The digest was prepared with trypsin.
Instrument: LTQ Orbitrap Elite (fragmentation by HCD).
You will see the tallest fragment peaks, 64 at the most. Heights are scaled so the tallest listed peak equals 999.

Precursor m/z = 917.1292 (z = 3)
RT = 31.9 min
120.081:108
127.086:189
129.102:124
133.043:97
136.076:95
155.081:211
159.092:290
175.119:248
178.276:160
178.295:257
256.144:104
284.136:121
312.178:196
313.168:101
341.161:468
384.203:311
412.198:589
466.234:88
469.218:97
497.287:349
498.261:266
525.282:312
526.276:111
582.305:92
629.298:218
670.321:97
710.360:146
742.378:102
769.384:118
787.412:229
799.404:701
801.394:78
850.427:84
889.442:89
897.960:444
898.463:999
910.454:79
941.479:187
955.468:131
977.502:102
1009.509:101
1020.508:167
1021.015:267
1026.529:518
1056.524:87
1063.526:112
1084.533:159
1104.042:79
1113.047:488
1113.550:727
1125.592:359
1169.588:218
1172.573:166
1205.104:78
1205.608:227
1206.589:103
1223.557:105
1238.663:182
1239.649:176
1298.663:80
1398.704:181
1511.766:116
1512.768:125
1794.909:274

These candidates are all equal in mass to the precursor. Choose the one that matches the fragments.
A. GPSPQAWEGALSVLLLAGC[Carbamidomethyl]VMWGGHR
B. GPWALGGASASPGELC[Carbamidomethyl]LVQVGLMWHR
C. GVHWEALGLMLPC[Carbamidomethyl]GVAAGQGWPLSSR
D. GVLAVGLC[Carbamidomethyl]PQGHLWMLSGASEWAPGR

B (GPWALGGASASPGELC[Carbamidomethyl]LVQVGLMWHR). b and y ions with a match: 3 for A, 26 for B, 3 for C and 3 for D.

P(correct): 99%
Assigned peaks: 175.119: y1; 312.178: y2; 498.261: y3; 629.298: y4; 742.378: y5; 799.404: y6; 898.463: y7; 1026.529: y8; 1125.592: y9; 1238.663: y10; 1398.704: y11; 1794.909: y15; 897.960: y15^2; 941.479: y16^2; 1020.508: y18^2; 1084.533: y20^2; 1113.047: y21^2; 1169.588: y22^2; 1205.104: y23^2; 155.081: b2; 341.161: b3; 412.198: b4; 525.282: b5; 582.305: b6; 710.360: b8; 955.468: b11; 1009.509: y8-NH3; 889.442: y15-NH3^2; 1104.042: y21-H2O^2; 850.427: b10-H2O; 127.086: a2; 313.168: a3; 384.203: a4; 497.287: a5; 670.321: internal-PGELC[Carbamidomethyl]L; 133.043: imm(C(cam)); 159.092: imm(W); 1021.015: y18^2 isotope; 1113.550: y21^2 isotope